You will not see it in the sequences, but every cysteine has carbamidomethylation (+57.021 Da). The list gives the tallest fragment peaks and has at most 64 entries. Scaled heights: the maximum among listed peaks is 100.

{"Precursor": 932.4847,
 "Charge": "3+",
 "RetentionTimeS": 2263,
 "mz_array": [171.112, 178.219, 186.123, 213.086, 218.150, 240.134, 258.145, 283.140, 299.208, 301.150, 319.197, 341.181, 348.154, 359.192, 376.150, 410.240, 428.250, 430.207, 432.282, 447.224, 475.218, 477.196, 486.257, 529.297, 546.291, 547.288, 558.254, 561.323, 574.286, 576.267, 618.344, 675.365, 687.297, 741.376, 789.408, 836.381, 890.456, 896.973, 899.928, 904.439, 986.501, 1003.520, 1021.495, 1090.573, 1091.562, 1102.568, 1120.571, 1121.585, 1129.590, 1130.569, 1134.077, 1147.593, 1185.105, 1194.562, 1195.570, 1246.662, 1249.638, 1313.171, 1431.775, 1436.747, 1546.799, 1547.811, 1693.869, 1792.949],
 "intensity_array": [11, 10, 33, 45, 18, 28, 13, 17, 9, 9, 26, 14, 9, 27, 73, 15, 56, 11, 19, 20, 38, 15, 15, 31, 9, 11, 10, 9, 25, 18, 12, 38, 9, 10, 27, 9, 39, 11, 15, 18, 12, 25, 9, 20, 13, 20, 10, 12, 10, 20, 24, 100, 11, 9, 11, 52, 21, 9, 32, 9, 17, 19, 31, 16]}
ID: AVKETPDYVVFN(deam)GKVGSLTNGGELTAK (prob. 0.98)
Chemical formula: C124H199N31O42; Calculated mass: 2794.4389 Da; Intensity explained: 78%; Bond coverage: 21 of 26; Protein's organism: Flavobacterium johnsoniae; Residues the ladder does not order: A1-V2, P6-D7, G13-K14, S17-L18, A26-K27
Assignments: 218.150 (y2 +AK), 319.197 (y3 +T), 432.282 (y4 +L), 561.323 (y5 +E), 618.344 (y6 +G), 675.365 (y7 +G), 789.408 (y8 +N), 890.456 (y9 +T), 1090.573 (y11 +SL), 1147.593 (y12 +G), 1246.662 (y13 +V), 1431.775 (y15 +GK), 1546.799 (y16 +N(deam)), 1693.869 (y17 +F), 1792.949 (y18 +V), 1134.077 (y22²⁺), 1313.171 (y25²⁺ +KET), 171.112 (b2 +AV), 299.208 (b3 +K), 428.250 (b4 +E), 529.297 (b5 +T), 741.376 (b7 +PD), 904.439 (b8 +Y), 1102.568 (b10 +VV), 1249.638 (b11 +F), 1129.590 (y12-H2O), 1130.569 (y12-NH3), 410.240 (b4-H2O), 186.123 (internal GK), 213.086 (internal PD), 240.134 (internal KE-H2O), 258.145 (internal KE), 301.150 (internal N(deam)GK), 341.181 (internal KET-H2O), 359.192 (internal KET), 376.150 (internal PDY), 475.218 (internal PDYV), 477.196 (internal TPDY), 574.286 (internal PDYVV), 1547.811 (y16+i)

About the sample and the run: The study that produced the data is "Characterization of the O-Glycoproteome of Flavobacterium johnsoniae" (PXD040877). Species of origin: Flavobacterium johnsoniae UW101. Experimental condition: strain: UW101; extract: SDS-PAGE gel bands, trypsin digest. The digesting enzyme was trypsin. Measured on Orbitrap Fusion Lumos.